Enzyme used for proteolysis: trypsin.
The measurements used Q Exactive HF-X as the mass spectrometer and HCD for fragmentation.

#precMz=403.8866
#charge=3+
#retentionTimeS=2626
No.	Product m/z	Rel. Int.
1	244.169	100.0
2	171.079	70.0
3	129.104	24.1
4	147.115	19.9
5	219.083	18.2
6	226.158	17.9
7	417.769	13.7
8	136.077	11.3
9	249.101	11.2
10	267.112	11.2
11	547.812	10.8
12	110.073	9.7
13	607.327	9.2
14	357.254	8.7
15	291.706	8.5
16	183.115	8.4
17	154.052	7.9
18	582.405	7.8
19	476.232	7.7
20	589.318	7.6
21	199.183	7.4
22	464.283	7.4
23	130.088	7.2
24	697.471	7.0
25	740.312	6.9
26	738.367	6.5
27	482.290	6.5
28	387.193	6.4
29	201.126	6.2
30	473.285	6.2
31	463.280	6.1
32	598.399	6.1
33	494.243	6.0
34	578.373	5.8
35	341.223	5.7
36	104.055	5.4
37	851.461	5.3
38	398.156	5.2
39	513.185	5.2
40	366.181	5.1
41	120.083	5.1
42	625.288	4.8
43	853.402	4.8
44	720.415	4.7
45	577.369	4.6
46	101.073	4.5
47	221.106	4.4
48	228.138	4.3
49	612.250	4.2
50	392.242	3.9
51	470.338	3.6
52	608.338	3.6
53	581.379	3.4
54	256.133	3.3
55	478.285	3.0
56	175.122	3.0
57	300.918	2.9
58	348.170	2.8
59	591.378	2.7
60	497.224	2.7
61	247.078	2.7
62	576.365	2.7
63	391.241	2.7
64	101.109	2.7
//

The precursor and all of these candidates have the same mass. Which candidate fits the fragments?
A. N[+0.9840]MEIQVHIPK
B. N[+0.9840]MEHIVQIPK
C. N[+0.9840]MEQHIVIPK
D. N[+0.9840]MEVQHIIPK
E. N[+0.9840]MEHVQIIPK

Pick E, N[+0.9840]MEHVQIIPK. Tally of matched b and y ions: 8 for A, 10 for B, 8 for C, 10 for D and 14 for E.

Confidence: 99%
Ion assignments: 244.169 is y2; 129.104 is y1-H2O; 147.115 is y1; 219.083 is a2; 226.158 is y2-H2O; 417.769 is y7^2; 249.101 is int. EH-H2O; 267.112 is int. EH; 547.812 is y9^2; 110.073 is immonium H; 357.254 is y3; 130.088 is y1-NH3; 697.471 is y6; 740.312 is b6; 482.290 is y8^2; 473.285 is y8-H2O^2; 598.399 is y5; 494.243 is int. EHVQ; 341.223 is int. VQI; 104.055 is immonium M; 398.156 is int. MEH; 513.185 is b4; 366.181 is int. EHV; 853.402 is b7; 101.073 is immonium Q; 228.138 is int. VQ; 612.250 is b5; 470.338 is y4; 581.379 is y5-NH3; 478.285 is int. HVQI; 348.170 is int. EHV-H2O; 497.224 is int. MEHV; 247.078 is b2; 101.109 is immonium K